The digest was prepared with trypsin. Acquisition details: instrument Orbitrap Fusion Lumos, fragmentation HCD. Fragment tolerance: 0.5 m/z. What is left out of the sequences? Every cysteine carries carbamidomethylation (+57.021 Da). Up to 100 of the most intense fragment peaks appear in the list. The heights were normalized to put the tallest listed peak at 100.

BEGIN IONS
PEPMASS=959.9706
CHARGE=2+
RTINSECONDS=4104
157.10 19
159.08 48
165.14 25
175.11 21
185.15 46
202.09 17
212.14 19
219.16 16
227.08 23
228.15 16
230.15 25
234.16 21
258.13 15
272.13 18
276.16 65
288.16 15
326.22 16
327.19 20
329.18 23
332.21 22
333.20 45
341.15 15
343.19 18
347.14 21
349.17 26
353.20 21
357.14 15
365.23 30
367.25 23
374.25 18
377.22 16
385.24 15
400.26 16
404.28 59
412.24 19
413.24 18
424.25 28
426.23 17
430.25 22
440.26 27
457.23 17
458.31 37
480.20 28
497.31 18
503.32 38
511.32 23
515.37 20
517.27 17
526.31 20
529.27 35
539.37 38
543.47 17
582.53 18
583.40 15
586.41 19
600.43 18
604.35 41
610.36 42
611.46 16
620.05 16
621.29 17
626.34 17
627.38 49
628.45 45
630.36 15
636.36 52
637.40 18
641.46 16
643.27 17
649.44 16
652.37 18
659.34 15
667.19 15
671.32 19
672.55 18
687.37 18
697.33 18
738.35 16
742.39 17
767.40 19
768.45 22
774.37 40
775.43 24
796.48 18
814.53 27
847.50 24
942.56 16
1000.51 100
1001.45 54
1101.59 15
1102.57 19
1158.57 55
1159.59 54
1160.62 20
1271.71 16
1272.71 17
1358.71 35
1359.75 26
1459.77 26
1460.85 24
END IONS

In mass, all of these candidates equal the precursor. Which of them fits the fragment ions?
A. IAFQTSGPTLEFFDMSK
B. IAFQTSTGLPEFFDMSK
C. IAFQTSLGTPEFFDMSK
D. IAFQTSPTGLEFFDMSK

IAFQTSLGTPEFFDMSK, labeled C. Counting the matched b and y ions gives 11 for A, 12 for B, 14 for C and 11 for D.

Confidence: very high
Fragment matches: 157.10 a2, 185.15 b2, 234.16 y2, 332.21 b3, 365.23 y3, 480.20 y4, 627.38 y5, 630.36 b6-H2O, 636.36 y11(2+), 774.37 y6, 775.43 y6 isotope, 1000.51 y8, 1001.45 y8 isotope, 1101.59 y9, 1158.57 y10, 1271.71 y11, 1358.71 y12, 1359.75 y12 isotope, 1459.77 y13, 1460.85 y13 isotope